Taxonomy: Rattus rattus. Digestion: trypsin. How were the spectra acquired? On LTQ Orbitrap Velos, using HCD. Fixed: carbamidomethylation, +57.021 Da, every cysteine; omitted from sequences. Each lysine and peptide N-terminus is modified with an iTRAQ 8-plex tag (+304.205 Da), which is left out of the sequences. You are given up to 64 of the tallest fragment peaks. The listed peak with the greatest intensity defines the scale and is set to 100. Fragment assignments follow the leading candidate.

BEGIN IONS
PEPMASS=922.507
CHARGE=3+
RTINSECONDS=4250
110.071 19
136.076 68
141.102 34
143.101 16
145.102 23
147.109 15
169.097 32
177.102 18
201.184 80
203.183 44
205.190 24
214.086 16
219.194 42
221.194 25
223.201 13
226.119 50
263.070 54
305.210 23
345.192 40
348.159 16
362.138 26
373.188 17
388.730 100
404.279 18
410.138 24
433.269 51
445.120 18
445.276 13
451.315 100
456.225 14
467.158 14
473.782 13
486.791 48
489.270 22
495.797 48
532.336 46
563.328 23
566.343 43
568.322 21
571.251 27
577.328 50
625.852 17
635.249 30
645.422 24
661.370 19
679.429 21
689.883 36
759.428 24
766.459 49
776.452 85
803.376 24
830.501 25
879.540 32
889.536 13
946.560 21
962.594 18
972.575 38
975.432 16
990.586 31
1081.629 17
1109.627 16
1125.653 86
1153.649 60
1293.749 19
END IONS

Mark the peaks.
451.315: y1 +K
566.343: y2 +D
679.429: y3 +I
766.459: y4 +S
879.540: y5 +I
404.279: b1 +V
776.452: b4 +RTD
388.730: b4²⁺
889.536: b5 +I
445.276: b5²⁺
990.586: b6 +T
495.797: b6²⁺
1153.649: b7 +Y
577.328: b7²⁺
625.852: b8²⁺ +P
661.370: b9²⁺ +A
689.883: b10²⁺ +G
759.428: b4-NH3
972.575: b6-H2O
486.791: b6-H2O²⁺
568.322: b7-H2O²⁺
962.594: a6
1125.653: a7
141.102: internal PA-CO
169.097: internal PA
226.119: internal PAG
263.070: internal M[Oxidation]D
362.138: internal M[Oxidation]DV
373.188: internal RTD
410.138: internal FM[Oxidation]D
467.158: internal GFM[Oxidation]D
635.249: internal PAGFM[Oxidation]D
136.076: imm Y
305.210: tag ion

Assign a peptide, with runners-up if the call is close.
VRTDITYPAGFM[Oxidation]DVISIDK, 0.99
Further peaks fit a co-eluting peptide: QVLGQM[Oxidation]VIDEELLGDGHSYSPR, charge 3, m/z 921.80; its peaks: b2 532.336, b3 645.422, y7 803.376, b5 830.501, y9 975.432